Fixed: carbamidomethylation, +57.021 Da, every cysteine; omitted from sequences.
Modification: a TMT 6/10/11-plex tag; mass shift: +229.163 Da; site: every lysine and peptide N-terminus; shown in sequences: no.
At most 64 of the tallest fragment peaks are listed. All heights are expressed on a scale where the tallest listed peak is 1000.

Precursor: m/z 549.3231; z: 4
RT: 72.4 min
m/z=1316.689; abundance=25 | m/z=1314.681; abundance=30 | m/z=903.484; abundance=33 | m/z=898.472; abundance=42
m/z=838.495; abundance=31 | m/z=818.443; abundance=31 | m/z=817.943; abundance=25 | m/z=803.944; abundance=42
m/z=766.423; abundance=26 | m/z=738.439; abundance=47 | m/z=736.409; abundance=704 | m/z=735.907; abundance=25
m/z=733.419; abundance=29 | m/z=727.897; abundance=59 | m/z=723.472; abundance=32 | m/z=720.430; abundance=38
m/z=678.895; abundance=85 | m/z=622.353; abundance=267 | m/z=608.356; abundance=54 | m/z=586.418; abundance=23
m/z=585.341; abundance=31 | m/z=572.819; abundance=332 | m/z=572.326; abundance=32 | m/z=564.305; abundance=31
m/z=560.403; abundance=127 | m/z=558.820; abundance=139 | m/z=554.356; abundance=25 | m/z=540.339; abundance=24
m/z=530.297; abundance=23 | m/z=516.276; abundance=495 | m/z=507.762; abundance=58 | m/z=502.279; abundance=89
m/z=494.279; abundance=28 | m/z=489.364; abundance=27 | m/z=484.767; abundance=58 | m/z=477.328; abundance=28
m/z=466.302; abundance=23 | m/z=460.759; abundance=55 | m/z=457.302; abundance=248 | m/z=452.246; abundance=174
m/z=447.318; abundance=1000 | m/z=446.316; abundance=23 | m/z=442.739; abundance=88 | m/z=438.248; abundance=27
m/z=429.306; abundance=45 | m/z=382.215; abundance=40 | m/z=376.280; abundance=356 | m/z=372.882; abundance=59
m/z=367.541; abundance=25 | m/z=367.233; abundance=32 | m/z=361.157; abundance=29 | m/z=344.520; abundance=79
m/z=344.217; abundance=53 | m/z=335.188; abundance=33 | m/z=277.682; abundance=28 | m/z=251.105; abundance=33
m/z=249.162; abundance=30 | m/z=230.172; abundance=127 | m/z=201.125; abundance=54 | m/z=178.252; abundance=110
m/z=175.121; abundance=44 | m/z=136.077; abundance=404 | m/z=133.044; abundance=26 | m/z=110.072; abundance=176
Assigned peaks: y1 (376.280) | y2 (447.318) | y3 (560.403) | y4 (723.472) | y5 (838.495) | b1 (344.217) | b4 (766.423) | b5 (903.484) | b5^2 (452.246) | b6^2 (516.276) | b6^3 (344.520) | b7^2 (572.819) | b7^3 (382.215) | b8^2 (622.353) | b9^2 (678.895) | b10^2 (736.409) | b11^2 (817.943) | y2-H2O (429.306) | b6-NH3^2 (507.762) | b7-NH3^2 (564.305) | b10-NH3^2 (727.897) | imm H (110.072) | imm Y (136.077) | cleaved tag (230.172) | b11^2 M+1 (818.443)
Candidate sequences:
1. NRHEHQIVLDYIAK (confidence 99%)
Modified residues: only the fixed ones | Molecular formula: C93[13C]8H162N26[15N]2O26 | Monoisotopic mass: 2193.2424 Da | Precursor error: +9.5 ppm | Share of listed intensity explained: 72% | Species: Desulfitobacterium hafniense | Measured neutral mass: 2193.263 Da | Stretches of unproven order: R2-E4

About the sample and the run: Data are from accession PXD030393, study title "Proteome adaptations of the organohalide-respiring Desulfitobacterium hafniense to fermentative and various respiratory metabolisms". The specimen is from Desulfitobacterium hafniense DCB-2. The sample: strain: DCB-2; material: cells; extract: OFF-Gel peptide fraction; fraction: 09. Digestion protease: trypsin. Recorded with HCD fragmentation (instrument: Orbitrap Fusion Lumos).